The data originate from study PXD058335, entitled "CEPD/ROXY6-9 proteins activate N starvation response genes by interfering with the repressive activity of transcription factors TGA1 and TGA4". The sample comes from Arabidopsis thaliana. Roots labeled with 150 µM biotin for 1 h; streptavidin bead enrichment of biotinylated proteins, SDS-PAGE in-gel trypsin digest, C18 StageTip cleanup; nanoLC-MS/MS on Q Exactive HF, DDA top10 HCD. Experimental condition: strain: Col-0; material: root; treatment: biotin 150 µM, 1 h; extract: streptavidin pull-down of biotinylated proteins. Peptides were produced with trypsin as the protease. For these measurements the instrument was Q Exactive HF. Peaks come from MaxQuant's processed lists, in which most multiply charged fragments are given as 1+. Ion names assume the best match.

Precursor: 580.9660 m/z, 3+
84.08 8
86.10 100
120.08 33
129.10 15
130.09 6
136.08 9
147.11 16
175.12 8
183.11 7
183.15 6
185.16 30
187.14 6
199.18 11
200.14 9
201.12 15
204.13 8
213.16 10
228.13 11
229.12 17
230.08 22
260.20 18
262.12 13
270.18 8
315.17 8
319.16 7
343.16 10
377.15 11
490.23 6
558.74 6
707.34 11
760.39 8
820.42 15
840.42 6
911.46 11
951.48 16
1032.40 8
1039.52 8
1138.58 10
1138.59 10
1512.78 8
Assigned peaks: 147.11 -> y1 +K | 260.20 -> y2 +L | 840.42 -> y7 | 911.46 -> y8 +A | 1039.52 -> y9 +Q | 1138.58 -> y10 +V | 1512.78 -> y13 +FNI | 229.12 -> b2 +ID | 490.23 -> b4 +FN | 129.10 -> y1-H2O | 130.09 -> y1-NH3 | 201.12 -> a2 | 185.16 -> int. IV-CO | 200.14 -> int. NI-CO | 213.16 -> int. IV | 228.13 -> int. NI | 262.12 -> int. FN | 377.15 -> int. DFN | 84.08 -> K-NH3 immonium | 86.10 -> L/I immonium | 120.08 -> F immonium
Sequence: IDFNIVQAAHQEDLK
Confidence: 0.99
Also possible: none
Modifications: none | Mass error: -4.6 ppm | Explained intensity: 66% | Cleavages seen: 8 of 14 | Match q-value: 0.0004 | Measured neutral mass: 1739.876 Da | Order not shown by the fragments: I1-D2, F3-N4, A9-D13